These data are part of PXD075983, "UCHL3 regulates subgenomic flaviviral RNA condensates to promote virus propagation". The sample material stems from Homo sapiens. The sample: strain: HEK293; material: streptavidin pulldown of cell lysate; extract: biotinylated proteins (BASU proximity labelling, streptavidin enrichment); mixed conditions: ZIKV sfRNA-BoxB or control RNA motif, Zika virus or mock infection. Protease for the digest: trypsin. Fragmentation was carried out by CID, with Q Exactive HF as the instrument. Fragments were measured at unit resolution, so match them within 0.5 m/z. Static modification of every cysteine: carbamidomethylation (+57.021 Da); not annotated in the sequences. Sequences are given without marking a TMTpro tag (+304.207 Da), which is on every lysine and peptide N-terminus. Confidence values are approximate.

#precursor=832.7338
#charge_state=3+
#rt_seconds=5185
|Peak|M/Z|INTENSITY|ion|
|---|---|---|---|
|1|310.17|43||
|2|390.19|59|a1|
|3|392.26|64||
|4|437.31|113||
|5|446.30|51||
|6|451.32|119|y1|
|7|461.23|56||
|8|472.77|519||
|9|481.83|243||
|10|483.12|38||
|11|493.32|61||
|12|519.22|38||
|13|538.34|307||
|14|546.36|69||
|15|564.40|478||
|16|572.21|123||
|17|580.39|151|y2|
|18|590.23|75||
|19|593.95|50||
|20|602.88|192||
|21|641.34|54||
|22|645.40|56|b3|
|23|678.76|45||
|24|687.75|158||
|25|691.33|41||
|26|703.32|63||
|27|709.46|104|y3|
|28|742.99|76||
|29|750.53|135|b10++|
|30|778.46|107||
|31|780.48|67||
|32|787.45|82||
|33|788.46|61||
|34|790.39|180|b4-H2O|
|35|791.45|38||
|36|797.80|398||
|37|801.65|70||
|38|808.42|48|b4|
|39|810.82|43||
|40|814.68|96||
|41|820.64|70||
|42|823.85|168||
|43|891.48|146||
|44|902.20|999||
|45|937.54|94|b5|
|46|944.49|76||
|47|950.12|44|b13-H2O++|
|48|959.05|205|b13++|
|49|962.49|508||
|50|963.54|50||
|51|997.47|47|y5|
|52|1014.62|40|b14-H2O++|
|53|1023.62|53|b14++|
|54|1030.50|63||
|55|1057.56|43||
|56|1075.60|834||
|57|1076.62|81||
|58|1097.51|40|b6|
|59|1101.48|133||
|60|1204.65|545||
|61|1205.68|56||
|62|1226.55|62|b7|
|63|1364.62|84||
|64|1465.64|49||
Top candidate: IVQYECEGDTCQEEK - 90%
PTMs: only the fixed ones
Theoretical neutral mass: 2495.1805 Da
Mass error: -0.4 ppm
Intensity explained: 16%
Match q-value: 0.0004
Observed mass: 2495.180 Da